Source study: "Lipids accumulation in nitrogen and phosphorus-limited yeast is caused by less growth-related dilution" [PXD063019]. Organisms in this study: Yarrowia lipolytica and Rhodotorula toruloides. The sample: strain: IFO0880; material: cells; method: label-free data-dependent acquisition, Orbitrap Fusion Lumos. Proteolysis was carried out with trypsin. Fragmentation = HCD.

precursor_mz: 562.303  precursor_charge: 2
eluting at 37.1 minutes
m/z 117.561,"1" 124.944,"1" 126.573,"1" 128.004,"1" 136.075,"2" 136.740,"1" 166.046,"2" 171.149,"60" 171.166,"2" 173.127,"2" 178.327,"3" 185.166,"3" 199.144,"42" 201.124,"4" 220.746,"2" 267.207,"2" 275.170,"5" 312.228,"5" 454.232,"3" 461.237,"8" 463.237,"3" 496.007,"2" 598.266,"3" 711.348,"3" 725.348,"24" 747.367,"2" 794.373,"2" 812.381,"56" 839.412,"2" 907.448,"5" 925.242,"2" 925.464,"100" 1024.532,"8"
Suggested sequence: VVLSYTGEGAK (confidence 0.99)
Modified residues: none; Chemical formula: C50H82N12O17; Calculated monoisotopic mass: 1122.5921 Da; Explained intensity: 90%; Cleavages seen: 6 of 10; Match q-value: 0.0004; Neutral mass: 1122.591 Da; Stretches of unproven order: Y5-T6, G7-E8, G9-K11
Peaks accounted for:
m/z 117.561,"1"(none) 124.944,"1"(none) 126.573,"1"(none) 128.004,"1"(none) 136.075,"2"(imm(Y)) 136.740,"1"(none) 166.046,"2"(none) 171.149,"60"(a2+) 171.166,"2"(none) 173.127,"2"(none) 178.327,"3"(none) 185.166,"3"(none) 199.144,"42"(b2+) 201.124,"4"(y2-NH3+) 220.746,"2"(none) 267.207,"2"(none) 275.170,"5"(y3+) 312.228,"5"(b3+) 454.232,"3"(y9-H2O++) 461.237,"8"(y5+) 463.237,"3"(y9++) 496.007,"2"(none) 598.266,"3"(none) 711.348,"3"(none) 725.348,"24"(y7+) 747.367,"2"(none) 794.373,"2"(y8-H2O+) 812.381,"56"(y8+) 839.412,"2"(none) 907.448,"5"(y9-H2O+) 925.242,"2"(none) 925.464,"100"(y9+) 1024.532,"8"(y10+)
Probable co-eluting peptide: AHLM(ox)EIQVNGGSVADK [z=3] - 598.266 b5+; 711.348 b6+; 747.367 y8+; 839.412 b7+